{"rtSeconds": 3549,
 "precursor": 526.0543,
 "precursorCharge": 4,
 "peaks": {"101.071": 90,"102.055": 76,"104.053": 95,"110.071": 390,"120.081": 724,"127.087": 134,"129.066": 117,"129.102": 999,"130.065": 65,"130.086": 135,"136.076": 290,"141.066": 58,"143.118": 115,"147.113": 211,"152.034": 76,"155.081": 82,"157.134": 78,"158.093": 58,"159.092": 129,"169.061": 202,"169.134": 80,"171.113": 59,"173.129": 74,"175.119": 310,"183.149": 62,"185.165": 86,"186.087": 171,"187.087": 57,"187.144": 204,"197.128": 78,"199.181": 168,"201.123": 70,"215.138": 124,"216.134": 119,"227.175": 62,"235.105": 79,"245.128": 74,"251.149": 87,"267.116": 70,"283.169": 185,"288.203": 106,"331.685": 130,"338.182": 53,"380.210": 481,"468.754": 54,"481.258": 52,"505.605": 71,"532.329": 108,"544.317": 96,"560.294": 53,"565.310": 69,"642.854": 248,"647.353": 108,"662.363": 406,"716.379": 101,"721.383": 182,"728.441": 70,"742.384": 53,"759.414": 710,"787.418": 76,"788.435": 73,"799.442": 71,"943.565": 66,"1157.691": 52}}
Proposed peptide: GQTLLRPFITSKPPVQYR
Certainty: highly likely, 90%
Runners-up: none close
Mods: none
Elemental formula: C97H157N27O25
Monoisotopic mass: 2100.1844 Da
Precursor mass error: +1.8 ppm
Share of listed intensity explained: 38%
Source protein: Phospholipase ABHD3 (ABHD3, Q8WU67)
Position in protein: 91-108
Fragment matches:
y(1): 175.119
y(2): 338.182
y(4): 565.310
y(5): 662.363
y(5)++: 331.685
y(6): 759.414
y(6)++: 380.210
b(2): 186.087
y(6)-NH3: 742.384
b(2)-NH3: 169.061
a(2): 158.093
Q immonium: 101.071
F immonium: 120.081
Y immonium: 136.076

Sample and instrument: Organism of origin: Homo sapiens. Sample details: strain: VCaP; material: prostate cancer cell line. For digestion, trypsin was used. MS/MS on Q Exactive Plus, fragmentation by HCD.